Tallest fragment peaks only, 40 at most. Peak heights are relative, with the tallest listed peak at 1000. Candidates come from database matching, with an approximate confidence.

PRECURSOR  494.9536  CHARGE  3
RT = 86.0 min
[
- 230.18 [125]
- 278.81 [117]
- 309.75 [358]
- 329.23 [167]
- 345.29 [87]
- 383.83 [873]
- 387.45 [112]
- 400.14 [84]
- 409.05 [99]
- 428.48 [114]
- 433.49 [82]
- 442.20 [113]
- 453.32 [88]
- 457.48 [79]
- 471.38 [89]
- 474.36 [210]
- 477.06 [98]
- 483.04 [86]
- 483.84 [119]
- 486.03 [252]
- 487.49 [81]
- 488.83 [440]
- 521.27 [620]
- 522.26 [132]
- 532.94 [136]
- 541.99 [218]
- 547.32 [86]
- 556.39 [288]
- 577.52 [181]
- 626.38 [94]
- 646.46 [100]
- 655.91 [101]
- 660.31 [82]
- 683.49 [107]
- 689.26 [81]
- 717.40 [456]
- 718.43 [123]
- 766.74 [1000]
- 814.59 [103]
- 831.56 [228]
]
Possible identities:
  [TMT6plex]-QYPVPIHMIR | 0.99
PTMs: a TMT 6/10/11-plex tag on the N-terminus
Chemical formula: C66[13C]4H112N17[15N]O15S
Theoretical neutral mass: 1481.8380 Da
Error: +0.7 ppm
Matched intensity: 54%
Protein: tRNA-dihydrouridine(16/17) synthase [NAD(P)(+)] (PAPYR_6234, A0ABQ8UJJ8)
Species: Paratrimastix pyriformis
Measured neutral mass: 1481.839 Da
Fragment matches: 278.81 -> y4 2+, 309.75 -> b3 2+, 383.83 -> y6 2+, 433.49 -> y7 2+, 521.27 -> b2, 522.26 -> b2 isotope, 532.94 -> b7 2+, 556.39 -> y4, 717.40 -> b4, 718.43 -> b4 isotope, 766.74 -> y6, 814.59 -> b5

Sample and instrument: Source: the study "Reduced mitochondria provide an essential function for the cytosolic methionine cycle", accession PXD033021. In terms of species, the sample is from Paratrimastix pyriformis. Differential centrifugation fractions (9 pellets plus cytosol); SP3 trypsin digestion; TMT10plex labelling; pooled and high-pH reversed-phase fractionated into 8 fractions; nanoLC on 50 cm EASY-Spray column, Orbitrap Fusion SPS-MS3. Sample conditions: material: cells; tmt channels: differential centrifugation subcellular fractions (LOPIT). Cleavage enzyme: trypsin. Fragmentation was carried out by CID, with Orbitrap Fusion as the instrument. The fragment scans are low resolution (about ±0.5 m/z).